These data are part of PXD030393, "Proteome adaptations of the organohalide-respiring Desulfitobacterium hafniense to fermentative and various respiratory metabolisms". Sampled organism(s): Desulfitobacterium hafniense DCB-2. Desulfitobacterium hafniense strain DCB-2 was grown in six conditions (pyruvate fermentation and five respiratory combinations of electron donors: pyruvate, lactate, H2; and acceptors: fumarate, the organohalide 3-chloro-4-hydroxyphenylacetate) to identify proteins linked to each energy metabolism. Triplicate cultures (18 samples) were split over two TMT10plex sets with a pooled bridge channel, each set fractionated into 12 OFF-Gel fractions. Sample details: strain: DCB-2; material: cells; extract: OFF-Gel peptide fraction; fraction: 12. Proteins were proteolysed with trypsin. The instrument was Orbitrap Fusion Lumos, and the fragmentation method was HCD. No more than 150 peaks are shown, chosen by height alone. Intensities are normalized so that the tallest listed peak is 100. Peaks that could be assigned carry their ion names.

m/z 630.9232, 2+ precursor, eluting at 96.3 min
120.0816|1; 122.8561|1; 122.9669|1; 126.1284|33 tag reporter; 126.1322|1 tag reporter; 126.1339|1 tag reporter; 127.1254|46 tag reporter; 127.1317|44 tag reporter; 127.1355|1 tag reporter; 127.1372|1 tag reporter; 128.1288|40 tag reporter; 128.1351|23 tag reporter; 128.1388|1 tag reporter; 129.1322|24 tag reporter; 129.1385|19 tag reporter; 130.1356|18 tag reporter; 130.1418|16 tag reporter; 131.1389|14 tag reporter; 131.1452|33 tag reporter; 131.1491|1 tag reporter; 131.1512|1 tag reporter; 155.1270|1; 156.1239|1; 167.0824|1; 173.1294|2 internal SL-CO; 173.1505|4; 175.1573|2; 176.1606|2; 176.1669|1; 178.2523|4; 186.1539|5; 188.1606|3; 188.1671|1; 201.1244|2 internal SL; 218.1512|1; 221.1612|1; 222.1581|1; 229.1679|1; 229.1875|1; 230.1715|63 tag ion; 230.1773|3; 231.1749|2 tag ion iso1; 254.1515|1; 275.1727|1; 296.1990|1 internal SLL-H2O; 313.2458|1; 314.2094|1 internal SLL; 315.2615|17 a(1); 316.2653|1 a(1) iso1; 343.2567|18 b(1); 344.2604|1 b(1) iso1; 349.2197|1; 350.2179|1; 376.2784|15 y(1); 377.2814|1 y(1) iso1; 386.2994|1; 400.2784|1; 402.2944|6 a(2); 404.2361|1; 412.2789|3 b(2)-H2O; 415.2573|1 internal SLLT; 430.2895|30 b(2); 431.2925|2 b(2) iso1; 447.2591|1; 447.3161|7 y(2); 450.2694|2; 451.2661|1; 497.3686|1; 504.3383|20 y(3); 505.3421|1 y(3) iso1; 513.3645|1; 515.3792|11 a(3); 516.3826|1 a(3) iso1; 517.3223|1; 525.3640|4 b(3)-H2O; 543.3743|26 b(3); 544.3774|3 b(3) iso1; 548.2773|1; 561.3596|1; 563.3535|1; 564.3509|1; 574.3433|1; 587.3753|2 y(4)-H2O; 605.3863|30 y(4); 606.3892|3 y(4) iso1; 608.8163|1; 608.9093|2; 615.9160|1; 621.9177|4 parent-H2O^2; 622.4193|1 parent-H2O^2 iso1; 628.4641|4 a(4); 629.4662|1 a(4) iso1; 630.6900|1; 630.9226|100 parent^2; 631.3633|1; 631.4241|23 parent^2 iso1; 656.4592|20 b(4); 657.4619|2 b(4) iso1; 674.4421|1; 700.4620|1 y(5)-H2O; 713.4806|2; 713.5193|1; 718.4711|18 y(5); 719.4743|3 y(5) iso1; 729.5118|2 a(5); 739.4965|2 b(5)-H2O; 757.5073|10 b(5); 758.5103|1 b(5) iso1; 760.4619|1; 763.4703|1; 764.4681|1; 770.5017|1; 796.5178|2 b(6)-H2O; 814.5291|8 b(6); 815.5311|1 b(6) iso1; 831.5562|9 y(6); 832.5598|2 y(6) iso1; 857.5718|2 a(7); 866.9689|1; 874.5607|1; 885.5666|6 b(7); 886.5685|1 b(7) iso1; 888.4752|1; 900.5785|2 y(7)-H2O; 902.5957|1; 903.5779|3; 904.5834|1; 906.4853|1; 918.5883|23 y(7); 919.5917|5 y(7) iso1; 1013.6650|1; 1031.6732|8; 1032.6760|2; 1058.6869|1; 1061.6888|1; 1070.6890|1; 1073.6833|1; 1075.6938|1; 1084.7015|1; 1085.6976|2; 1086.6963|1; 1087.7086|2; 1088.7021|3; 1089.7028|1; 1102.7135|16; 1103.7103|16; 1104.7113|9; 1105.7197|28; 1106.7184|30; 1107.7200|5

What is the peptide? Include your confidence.
[TMT6plex]-LSLLTGAK[TMT6plex]
Probability: 99%
Could also be: none found

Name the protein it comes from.
Nicotinate-nucleotide--dimethylbenzimidazole phosphoribosyltransferase (cobT, B8G2F3), residues 168 to 175.

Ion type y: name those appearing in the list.
y1, y2, y3, y4, y5, y6 and y7.

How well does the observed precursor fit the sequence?
The deviation from the calculated m/z of 630.9182 is +7.9 ppm.

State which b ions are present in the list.
b1, b2, b3, b4, b5, b6 and b7.